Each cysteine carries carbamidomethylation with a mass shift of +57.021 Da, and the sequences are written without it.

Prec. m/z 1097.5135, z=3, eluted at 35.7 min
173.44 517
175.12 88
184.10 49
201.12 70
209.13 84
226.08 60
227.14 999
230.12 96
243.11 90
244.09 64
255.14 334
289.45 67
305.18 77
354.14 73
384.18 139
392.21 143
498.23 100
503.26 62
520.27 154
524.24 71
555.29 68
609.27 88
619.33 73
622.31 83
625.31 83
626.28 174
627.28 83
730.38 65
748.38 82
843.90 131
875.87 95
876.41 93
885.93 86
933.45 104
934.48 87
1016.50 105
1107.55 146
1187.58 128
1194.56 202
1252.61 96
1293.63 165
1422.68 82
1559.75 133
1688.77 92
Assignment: [Delta:H(2)C(2)]-DIENQYETQITQIEHEVSSSGQEVQSSAK
Confidence: fairly confident
Precursor mass error: -1.1 ppm; Share of listed intensity explained: 61%; Cleavages seen: 15 of 28; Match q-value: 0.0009; Protein match: Keratin, type I cytoskeletal 9 (KRT9, P35527); Organism: Homo sapiens; Precursor neutral mass: 3289.519 Da; Order taken from the database: D1-I2, Y6-I13, G21-Q22, E23-V24, S27-K29
Matched peaks: a2+ 227.14, b2+ 255.14, y12+ 1194.56, b5+ 626.28, y13+ 1293.63, y5+ 520.27, y11+ 1107.55, y4+ 392.21, b3+ 384.18, y15+ 1559.75, y9+ 933.45, b4+ 498.23, TQ internal 230.12, y16+ 1688.77, NQ internal 243.11, y7+ 748.38, y14+ 1422.68, y3+ 305.18, y2-NH3+ 201.12, y7-H2O+ 730.38, EN internal 244.09, EN-H2O internal 226.08

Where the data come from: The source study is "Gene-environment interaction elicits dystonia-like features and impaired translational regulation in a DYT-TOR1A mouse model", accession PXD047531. The sample was sourced from Mus musculus. The study tests whether a peripheral nerve crush injury triggers dystonia-like movement in mice carrying the DYT-TOR1A knock-in mutation, compared with wild-type mice. Cortex, striatum and cerebellum from injured and naive animals were profiled by proteomics as part of a multi-omic analysis. Conditions of this sample: material: cerebral cortex; treatment: naive (no nerve injury); fraction: 5. Cleavage enzyme: trypsin. Fragmentation by HCD; spectra measured on Orbitrap Fusion.